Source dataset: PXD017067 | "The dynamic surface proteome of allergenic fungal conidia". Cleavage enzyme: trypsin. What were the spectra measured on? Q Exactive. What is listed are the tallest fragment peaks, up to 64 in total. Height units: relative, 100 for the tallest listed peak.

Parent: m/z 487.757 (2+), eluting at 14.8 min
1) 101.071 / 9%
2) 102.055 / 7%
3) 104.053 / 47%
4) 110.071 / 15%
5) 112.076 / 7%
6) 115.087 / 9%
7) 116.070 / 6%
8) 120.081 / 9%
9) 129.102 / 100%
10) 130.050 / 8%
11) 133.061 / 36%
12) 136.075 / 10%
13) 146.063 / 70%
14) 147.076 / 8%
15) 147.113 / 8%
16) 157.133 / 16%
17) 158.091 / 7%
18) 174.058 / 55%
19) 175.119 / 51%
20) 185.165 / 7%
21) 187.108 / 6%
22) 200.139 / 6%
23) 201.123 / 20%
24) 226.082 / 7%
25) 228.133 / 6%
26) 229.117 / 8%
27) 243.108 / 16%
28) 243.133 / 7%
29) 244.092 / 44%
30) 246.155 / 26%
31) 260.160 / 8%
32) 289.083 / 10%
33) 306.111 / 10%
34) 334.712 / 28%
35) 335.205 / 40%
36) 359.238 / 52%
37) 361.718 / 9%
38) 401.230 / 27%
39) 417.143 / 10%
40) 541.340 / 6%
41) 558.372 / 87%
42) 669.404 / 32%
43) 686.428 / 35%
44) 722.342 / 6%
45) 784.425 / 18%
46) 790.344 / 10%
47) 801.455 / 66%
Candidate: (ac)-MDQAKLAR (very high, 99%)
Calculated mass: 973.5015 Da; Matched intensity: 64%; Backbone bonds with an ion: 6 of 7; Precursor neutral mass: 973.499 Da; Stretches of unproven order: A4-K5
What each peak is:
175.119	y1
246.155	y2
359.238	y3
558.372	y5
686.428	y6
801.455	y7
401.230	y7^2
174.058	b1
289.083	b2
417.143	b3
158.091	y1-NH3
541.340	y5-NH3
669.404	y6-NH3
335.205	y6-NH3^2
784.425	y7-NH3
146.063	a1
200.139	int. AK
244.092	int. DQ
101.071	immonium Q
104.053	immonium M